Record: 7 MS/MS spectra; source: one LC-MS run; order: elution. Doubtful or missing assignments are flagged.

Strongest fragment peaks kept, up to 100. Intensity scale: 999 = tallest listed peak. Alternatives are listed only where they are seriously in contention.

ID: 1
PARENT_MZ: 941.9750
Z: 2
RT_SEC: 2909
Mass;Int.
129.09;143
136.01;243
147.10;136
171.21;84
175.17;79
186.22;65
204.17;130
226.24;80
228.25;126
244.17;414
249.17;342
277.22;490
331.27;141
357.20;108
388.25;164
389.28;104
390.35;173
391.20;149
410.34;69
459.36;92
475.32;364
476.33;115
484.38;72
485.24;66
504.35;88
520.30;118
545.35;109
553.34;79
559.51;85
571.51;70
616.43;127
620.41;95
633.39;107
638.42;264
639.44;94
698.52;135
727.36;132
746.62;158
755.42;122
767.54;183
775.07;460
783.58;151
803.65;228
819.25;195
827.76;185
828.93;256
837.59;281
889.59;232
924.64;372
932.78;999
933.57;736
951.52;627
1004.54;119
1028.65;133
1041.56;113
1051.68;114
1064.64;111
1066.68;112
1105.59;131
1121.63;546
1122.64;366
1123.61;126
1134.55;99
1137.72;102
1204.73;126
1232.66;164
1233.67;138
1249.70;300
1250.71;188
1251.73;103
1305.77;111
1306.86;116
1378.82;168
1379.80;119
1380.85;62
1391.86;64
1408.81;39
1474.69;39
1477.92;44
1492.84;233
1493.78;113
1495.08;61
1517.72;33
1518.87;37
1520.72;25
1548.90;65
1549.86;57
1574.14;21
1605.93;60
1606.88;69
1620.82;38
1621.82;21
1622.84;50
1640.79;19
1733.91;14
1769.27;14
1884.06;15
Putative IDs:
1. IYLNEQGINAQYSGPSK as its M+1 isotope (85%)
2. IYLNEQGINAQYSGSPK as its M+1 isotope (10%)
Chemical formula: C83H128N22O28; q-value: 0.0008; Precursor neutral mass: 1881.935 Da (M+1 peak)
Marked peaks (top candidate):
* 147.10 = y1
* 249.17 = a2
* 277.22 = b2
* 331.27 = y3
* 388.25 = y4
* 390.35 = b3
* 410.34 = y8-H2O²⁺
* 475.32 = y5
* 504.35 = b4
* 616.43 = b5-NH3
* 620.41 = y6-H2O
* 633.39 = b5
* 638.42 = y6
* 639.44 = y6 iso1
* 803.65 = y15²⁺
* 837.59 = y8
* 932.78 = parent-H2O²⁺
* 951.52 = y9
* 1028.65 = b9-NH3
* 1064.64 = y10
* 1121.63 = y11
* 1122.64 = y11 iso1
* 1232.66 = y12-NH3
* 1233.67 = y12-NH3 iso1
* 1249.70 = y12
* 1250.71 = y12 iso1
* 1378.82 = y13
* 1379.80 = y13 iso1
* 1474.69 = y14-H2O
* 1477.92 = b13-NH3
* 1492.84 = y14
* 1493.78 = y14 iso1
* 1605.93 = y15
* 1606.88 = y15 iso1
* 1620.82 = a15

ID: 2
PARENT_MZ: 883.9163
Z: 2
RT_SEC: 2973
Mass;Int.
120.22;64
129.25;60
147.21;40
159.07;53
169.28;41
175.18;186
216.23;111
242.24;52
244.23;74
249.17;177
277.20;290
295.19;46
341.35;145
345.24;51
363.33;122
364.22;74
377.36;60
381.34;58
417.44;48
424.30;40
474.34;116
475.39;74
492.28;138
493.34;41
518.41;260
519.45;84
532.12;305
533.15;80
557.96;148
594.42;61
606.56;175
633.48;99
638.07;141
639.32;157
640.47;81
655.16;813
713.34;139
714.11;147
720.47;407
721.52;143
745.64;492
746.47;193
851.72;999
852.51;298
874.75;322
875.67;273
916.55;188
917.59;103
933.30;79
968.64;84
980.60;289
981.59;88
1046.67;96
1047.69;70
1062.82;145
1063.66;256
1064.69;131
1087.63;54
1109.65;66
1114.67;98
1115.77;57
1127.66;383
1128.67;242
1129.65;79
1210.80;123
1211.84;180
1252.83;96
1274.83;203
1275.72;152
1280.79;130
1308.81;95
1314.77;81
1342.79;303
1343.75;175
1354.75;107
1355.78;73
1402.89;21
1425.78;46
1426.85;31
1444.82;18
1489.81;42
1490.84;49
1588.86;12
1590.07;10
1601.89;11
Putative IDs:
1. FESQFFM[+15.9949]ISDTNKR as its M+1 isotope (99%)
Chemical formula: C78H116N20O25S; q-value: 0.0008; Precursor neutral mass: 1765.818 Da (M+1 peak)
Marked peaks:
* 175.18 = y1
* 249.17 = a2
* 277.20 = b2
* 364.22 = b3
* 474.34 = b4-H2O
* 492.28 = b4
* 493.34 = b4 iso1
* 518.41 = y4
* 519.45 = y4 iso1
* 633.48 = y5
* 638.07 = y10²⁺
* 639.32 = b5
* 640.47 = b5 iso1
* 720.47 = y6
* 721.52 = y6 iso1
* 745.64 = y12²⁺
* 874.75 = parent-H2O²⁺
* 980.60 = y8
* 981.59 = y8 iso1
* 1046.67 = b8
* 1047.69 = b8 iso1
* 1109.65 = y9-H2O
* 1127.66 = y9
* 1128.67 = y9 iso1
* 1274.83 = y10
* 1275.72 = y10 iso1
* 1402.89 = y11
* 1489.81 = y12
* 1490.84 = y12 iso1
* 1601.89 = y13-NH3

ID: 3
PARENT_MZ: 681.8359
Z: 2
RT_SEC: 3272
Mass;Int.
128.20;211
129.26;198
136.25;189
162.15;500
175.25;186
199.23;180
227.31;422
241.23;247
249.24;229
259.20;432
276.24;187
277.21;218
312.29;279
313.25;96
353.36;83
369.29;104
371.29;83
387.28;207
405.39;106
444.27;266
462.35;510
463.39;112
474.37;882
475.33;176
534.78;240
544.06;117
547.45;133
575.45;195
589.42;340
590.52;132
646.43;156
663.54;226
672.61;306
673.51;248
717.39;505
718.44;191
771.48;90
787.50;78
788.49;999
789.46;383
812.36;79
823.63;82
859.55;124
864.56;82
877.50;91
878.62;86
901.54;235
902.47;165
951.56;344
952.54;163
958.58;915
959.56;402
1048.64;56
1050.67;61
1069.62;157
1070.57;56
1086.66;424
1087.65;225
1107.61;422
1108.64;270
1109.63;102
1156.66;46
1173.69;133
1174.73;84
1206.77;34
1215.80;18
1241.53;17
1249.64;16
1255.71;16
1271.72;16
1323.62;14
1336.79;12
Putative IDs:
1. [+42.0106]-FSQGLAQDPTTR (90%)
Chemical formula: C58H91N17O21; Precursor error: -0.2 ppm; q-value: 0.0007; Precursor neutral mass: 1361.657 Da
Marked peaks:
* 162.15 = a1
* 175.25 = y1
* 249.24 = a2
* 259.20 = b2-H2O
* 276.24 = y2
* 277.21 = b2
* 387.28 = b3-H2O
* 405.39 = b3
* 444.27 = b4-H2O
* 462.35 = b4
* 463.39 = b4 iso1
* 474.37 = y4
* 475.33 = y4 iso1
* 544.06 = y10²⁺
* 547.45 = a5
* 575.45 = b5
* 589.42 = y5
* 590.52 = y5 iso1
* 646.43 = b6
* 672.61 = parent-H2O²⁺
* 717.39 = y6
* 718.44 = y6 iso1
* 771.48 = y7-NH3
* 788.49 = y7
* 789.46 = y7 iso1
* 901.54 = y8
* 902.47 = y8 iso1
* 958.58 = y9
* 959.56 = y9 iso1
* 1069.62 = b10-H2O or y10-NH3
* 1086.66 = y10
* 1156.66 = y11-NH3
* 1173.69 = y11
* 1174.73 = y11 iso1

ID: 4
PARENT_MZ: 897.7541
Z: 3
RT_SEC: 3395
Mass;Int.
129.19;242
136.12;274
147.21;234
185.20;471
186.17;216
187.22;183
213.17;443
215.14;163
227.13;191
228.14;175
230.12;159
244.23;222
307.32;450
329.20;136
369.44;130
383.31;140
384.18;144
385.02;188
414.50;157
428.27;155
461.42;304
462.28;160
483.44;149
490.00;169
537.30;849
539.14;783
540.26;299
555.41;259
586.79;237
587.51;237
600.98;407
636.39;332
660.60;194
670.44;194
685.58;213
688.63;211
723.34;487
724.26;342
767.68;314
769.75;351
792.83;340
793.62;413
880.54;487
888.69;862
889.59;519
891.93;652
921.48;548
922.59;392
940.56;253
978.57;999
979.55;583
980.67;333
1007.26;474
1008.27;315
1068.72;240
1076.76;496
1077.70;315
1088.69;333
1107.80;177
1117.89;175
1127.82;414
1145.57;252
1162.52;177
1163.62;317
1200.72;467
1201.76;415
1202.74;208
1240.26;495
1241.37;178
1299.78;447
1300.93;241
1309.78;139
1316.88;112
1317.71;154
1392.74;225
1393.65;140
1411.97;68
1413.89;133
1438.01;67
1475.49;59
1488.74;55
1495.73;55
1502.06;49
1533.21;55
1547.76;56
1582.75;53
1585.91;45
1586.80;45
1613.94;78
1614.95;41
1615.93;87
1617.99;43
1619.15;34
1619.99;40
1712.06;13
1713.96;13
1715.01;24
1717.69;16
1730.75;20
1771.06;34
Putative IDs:
1. IVGVEHFTGPYVNDGQGPTSVN[+0.9840]DC[+57.0215]K (95%)
Chemical formula: C116H175N31O41S; Precursor error: +4.5 ppm; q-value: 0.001; Precursor neutral mass: 2690.240 Da
Marked peaks:
* 129.19 = y1-H2O
* 136.12 = immonium Y
* 147.21 = y1
* 185.20 = a2
* 213.17 = b2
* 307.32 = y2
* 369.44 = b4
* 461.42 = y8²⁺
* 490.00 = y9²⁺
* 537.30 = y4
* 600.98 = b11²⁺
* 636.39 = y5
* 723.34 = y6
* 793.62 = b15²⁺
* 891.93 = parent-H2O³⁺
* 921.48 = y8
* 922.59 = y8 iso1
* 940.56 = b9
* 978.57 = y9
* 979.55 = y9 iso1
* 1145.57 = y11-H2O
* 1163.62 = y11
* 1200.72 = b11
* 1201.76 = b11 iso1
* 1240.26 = y23²⁺
* 1299.78 = b12
* 1300.93 = b12 iso1
* 1392.74 = y13
* 1393.65 = y13 iso1
* 1413.89 = b13
* 1585.91 = b15
* 1586.80 = b15 iso1
* 1713.96 = b16
* 1771.06 = b17

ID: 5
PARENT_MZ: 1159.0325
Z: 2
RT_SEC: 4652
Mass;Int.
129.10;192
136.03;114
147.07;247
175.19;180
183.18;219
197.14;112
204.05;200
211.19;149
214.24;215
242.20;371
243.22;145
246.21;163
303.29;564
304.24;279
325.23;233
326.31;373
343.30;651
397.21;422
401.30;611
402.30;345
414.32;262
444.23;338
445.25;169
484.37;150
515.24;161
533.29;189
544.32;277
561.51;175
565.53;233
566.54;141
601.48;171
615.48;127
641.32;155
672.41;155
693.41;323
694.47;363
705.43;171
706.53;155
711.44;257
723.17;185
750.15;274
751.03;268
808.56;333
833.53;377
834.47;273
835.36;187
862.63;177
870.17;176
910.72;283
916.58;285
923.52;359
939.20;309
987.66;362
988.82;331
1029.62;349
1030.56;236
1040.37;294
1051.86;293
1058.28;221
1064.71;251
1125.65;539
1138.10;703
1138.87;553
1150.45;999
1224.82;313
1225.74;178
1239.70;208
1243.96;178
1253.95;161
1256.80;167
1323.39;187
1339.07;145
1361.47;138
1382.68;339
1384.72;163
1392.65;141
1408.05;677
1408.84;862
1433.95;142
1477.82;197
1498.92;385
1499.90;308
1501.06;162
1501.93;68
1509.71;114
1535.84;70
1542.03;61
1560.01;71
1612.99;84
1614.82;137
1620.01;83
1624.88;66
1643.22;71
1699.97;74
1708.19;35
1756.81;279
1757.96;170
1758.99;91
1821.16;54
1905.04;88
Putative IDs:
1. QLTAFGSDDGTVW[+15.9949]DDGAYVGVK (75%)
Precursor neutral mass: 2316.050 Da
Marked peaks:
* 129.10 = y1-H2O
* 136.03 = immonium Y
* 147.07 = y1
* 214.24 = a2
* 242.20 = b2
* 246.21 = y2
* 303.29 = y3
* 325.23 = b3-H2O
* 326.31 = b3-NH3
* 343.30 = b3
* 397.21 = b4-NH3
* 414.32 = b4
* 533.29 = a5
* 544.32 = b5-NH3
* 561.51 = b5
* 565.53 = y5
* 601.48 = b6-NH3
* 693.41 = y7
* 705.43 = b7
* 808.56 = y8
* 923.52 = y9
* 1125.65 = y10
* 1150.45 = parent-H2O²⁺
* 1224.82 = y11
* 1225.74 = y11 iso1
* 1382.68 = y13
* 1509.71 = b14
* 1612.99 = y15
* 1624.88 = b15
* 1699.97 = y16
* 1756.81 = y17
* 1757.96 = y17 iso1

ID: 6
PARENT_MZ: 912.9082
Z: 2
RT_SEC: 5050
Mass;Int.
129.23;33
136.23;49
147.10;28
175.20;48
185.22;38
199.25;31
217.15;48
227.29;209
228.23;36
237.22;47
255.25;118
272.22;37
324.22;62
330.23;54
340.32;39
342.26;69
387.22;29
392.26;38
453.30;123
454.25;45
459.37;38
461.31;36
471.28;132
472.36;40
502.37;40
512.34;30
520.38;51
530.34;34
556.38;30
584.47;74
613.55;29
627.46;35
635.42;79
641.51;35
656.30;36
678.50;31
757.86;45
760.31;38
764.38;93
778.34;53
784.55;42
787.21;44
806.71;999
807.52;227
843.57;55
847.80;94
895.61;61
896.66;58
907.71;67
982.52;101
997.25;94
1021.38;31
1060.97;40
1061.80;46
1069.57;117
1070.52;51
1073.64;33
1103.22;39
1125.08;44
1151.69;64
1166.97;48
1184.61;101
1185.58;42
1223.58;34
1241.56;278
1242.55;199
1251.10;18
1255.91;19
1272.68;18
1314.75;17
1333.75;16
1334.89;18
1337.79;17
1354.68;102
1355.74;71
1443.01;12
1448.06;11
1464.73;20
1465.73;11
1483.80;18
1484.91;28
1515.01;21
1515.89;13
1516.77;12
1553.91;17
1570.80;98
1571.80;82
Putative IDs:
1. [+42.0106]-VISELGDSAFEDQC[+57.0215]GR (85%)
Chemical formula: C75H117N21O30S; Precursor error: +1.2 ppm; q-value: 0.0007; Precursor neutral mass: 1823.802 Da
Marked peaks:
* 175.20 = y1
* 227.29 = a2
* 237.22 = b2-H2O
* 255.25 = b2
* 324.22 = b3-H2O
* 342.26 = b3
* 392.26 = y3
* 453.30 = b4-H2O
* 454.25 = b4-H2O iso1
* 471.28 = b4
* 472.36 = b4 iso1
* 502.37 = y4-H2O
* 520.38 = y4
* 556.38 = a5
* 584.47 = b5
* 613.55 = a6
* 635.42 = y5
* 641.51 = b6
* 764.38 = y6
* 843.57 = b8
* 982.52 = y8
* 1069.57 = y9
* 1070.52 = y9 iso1
* 1184.61 = y10
* 1185.58 = y10 iso1
* 1223.58 = y11-H2O
* 1241.56 = y11
* 1242.55 = y11 iso1
* 1354.68 = y12
* 1355.74 = y12 iso1
* 1570.80 = y14
* 1571.80 = y14 iso1

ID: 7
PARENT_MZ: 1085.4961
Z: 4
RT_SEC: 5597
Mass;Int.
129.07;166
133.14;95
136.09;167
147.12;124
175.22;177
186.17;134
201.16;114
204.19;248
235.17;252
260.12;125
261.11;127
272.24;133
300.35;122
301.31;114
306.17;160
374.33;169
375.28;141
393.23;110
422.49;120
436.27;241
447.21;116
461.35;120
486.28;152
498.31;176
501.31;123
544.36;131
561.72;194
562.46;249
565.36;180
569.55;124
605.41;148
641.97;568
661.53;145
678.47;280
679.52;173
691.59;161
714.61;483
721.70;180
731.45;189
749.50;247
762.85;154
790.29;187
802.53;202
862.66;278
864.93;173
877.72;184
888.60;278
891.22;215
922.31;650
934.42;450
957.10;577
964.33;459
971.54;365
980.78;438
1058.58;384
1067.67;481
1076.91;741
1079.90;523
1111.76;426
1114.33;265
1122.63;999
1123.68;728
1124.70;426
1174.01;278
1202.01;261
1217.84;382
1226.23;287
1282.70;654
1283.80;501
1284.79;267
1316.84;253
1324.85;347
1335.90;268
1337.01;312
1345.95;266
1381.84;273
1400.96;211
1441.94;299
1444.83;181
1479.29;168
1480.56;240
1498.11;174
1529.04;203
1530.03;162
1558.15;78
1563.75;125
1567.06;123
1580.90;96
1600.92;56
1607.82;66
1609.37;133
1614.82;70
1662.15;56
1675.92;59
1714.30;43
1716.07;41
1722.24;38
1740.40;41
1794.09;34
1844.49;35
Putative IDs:
1. M[+15.9949]SASIVADTAQC[+57.0215]FSTHHFAC[+57.0215]LVGYGASAVC[+57.0215]PYLALETC[+57.0215]R as its M+1 isotope (85%)
Chemical formula: C186H285N51O59S5; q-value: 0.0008; Precursor neutral mass: 4337.955 Da (M+1 peak)
Marked peaks:
* 136.09 = immonium Y
* 175.22 = y1
* 235.17 = b2
* 306.17 = b3
* 393.23 = b4
* 436.27 = y3
* 565.36 = y4
* 605.41 = b6
* 641.97 = y10²⁺
* 678.47 = y5
* 691.59 = y11²⁺
* 731.45 = y6-H2O
* 749.50 = y6
* 862.66 = y7 or b16²⁺
* 1122.63 = y9
* 1123.68 = y9 iso1
* 1226.23 = b22²⁺
* 1282.70 = y10
* 1283.80 = y10 iso1
* 1381.84 = y11
* 1479.29 = b28²⁺
* 1529.04 = b29²⁺

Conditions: organism=Arabidopsis thaliana. Anti-GFP or anti-MYC trap immunoprecipitation from 10-day-old seedlings in modified RIPA buffer; single SDS-PAGE gel slice, in-gel trypsin/LysC digestion; nanoLC C18 100-min gradient on Orbitrap Fusion, HCD MS/MS in ion trap. Recorded for this sample: material: seedlings; time: 10 days old. The sample was digested using trypsin. Instrument | Orbitrap Fusion. MS2 resolution: low (0.5 m/z tolerance).